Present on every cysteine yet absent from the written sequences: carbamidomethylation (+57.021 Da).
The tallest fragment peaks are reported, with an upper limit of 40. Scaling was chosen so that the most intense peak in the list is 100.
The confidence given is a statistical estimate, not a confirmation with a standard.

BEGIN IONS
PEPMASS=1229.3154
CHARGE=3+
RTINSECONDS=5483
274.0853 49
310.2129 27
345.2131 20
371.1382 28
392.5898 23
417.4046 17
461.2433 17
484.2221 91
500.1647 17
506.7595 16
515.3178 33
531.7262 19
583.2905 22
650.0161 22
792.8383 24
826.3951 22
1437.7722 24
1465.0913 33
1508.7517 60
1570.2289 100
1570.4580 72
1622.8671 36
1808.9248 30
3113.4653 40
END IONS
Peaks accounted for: 484.2221 (b_4), 1508.7517 (y_14), 274.0853 (b_2), 515.3178 (y_5), 371.1382 (b_3), 310.2129 (int. PLV), 583.2905 (b_5), 345.2131 (y_3), 461.2433 (b_8-NH3^2+)
Proposed peptide: (+42.01)-ACPLVINKNSVKALAAWWLSNESSLNYVGLTPK, strong
Mods: acetylation on the N-terminus | Precursor error: -2.6 ppm | Share of listed intensity explained: 41% | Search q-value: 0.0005 | Order not shown by the fragments: A1-C2, I6-L19, S20-V28, G29-L30, T31-K33

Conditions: The sample analysed here came from Schistosoma mansoni. Proteins were digested with trypsin.